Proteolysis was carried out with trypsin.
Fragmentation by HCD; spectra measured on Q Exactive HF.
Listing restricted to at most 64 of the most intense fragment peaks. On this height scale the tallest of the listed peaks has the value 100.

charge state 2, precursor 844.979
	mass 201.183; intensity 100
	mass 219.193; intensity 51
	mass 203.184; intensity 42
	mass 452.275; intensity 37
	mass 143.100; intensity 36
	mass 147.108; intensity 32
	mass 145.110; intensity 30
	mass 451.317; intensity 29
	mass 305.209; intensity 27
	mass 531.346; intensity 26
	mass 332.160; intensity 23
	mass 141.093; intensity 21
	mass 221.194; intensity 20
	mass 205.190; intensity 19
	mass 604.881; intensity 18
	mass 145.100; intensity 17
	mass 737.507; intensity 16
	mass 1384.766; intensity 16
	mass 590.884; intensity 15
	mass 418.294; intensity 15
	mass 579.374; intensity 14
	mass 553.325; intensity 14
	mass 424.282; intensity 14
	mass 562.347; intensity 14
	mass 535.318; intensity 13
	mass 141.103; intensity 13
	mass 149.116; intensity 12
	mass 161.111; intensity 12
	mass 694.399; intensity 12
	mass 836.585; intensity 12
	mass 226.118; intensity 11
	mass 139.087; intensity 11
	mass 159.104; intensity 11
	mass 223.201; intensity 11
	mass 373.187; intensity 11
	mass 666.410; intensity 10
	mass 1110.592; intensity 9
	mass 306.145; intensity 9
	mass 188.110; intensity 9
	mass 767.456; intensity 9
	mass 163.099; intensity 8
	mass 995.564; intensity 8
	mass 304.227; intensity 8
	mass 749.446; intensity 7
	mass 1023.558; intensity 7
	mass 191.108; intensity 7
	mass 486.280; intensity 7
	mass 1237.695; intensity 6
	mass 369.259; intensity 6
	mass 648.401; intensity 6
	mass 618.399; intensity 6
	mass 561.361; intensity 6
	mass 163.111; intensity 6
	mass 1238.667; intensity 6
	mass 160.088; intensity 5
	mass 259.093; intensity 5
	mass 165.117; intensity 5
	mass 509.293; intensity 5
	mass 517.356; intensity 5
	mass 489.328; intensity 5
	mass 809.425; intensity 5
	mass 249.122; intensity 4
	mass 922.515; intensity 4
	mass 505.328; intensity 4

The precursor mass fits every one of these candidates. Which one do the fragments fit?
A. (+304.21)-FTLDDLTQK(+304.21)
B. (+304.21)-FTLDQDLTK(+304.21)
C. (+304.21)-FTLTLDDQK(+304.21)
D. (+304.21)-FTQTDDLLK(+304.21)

It's C: (+304.21)-FTLTLDDQK(+304.21). Per candidate, the matched b and y ions number 9 for A, 7 for B, 13 for C and 5 for D.

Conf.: highly likely, 90%
Fragment assignments: [(305.209, "cleaved tag"), (424.282, "a1"), (451.317, "y1"), (452.275, "b1"), (535.318, "b2-H2O"), (553.325, "b2"), (561.361, "y2-H2O"), (562.347, "y2-NH3"), (579.374, "y2"), (648.401, "b3-H2O"), (666.410, "b3"), (694.399, "y3"), (749.446, "b4-H2O"), (767.456, "b4"), (809.425, "y4"), (922.515, "y5"), (995.564, "b6"), (1023.558, "y6"), (1110.592, "b7"), (1237.695, "y8")]